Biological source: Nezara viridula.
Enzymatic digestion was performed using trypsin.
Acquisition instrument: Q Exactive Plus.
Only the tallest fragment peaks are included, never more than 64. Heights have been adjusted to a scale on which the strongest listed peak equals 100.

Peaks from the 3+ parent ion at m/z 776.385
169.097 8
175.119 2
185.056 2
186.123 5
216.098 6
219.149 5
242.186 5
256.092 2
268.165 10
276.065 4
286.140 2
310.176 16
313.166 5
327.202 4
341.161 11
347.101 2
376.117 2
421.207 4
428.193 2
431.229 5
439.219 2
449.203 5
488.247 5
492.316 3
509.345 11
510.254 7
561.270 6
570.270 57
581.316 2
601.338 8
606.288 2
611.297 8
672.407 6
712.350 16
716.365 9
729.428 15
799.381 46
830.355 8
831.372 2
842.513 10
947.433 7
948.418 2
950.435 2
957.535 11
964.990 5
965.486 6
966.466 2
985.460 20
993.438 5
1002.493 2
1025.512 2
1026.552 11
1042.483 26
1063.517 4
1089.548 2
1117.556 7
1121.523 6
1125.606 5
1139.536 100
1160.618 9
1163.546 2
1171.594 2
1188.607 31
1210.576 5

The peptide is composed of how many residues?
Number of residues: 21.

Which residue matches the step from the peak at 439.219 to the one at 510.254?
Observed 71.035, residue mass 71.037, matched to alanine (A).

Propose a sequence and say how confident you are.
- KLPAVYGIDC[+57.0215]APGWSTTAEYK (confidence 99%)

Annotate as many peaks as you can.
169.097: PA internal
242.186: b(2)
268.165: PAV internal
276.065: DC[+57.0215] internal
286.140: GID internal
310.176: y(2)
341.161: PGW internal
347.101: DC[+57.0215]A internal
421.207: y(3)-18
428.193: PGWS internal
431.229: PAVY internal
439.219: y(3)
449.203: YGID internal
488.247: PAVYG internal
492.316: b(5)-17
509.345: b(5)
510.254: y(4)
561.270: y(10)-18(2+)
570.270: y(10)(2+)
601.338: PAVYGI internal
611.297: y(5)
672.407: b(6)
712.350: y(6)
729.428: b(7)
799.381: y(7)
842.513: b(8)
950.435: y(17)-18(2+)
957.535: b(9)
985.460: y(8)
1042.483: y(9)
1121.523: y(10)-18
1139.536: y(10)
1160.618: a(11)
1188.607: b(11)
1210.576: y(11)

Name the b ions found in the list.
b2, b5, b6, b7, b8, b9 and b11.

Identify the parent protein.
GH26 domain-containing protein (NEZAVI_LOCUS674, A0A9P0E386), residues 76 to 96 (not unique: other genes encoding it, 1).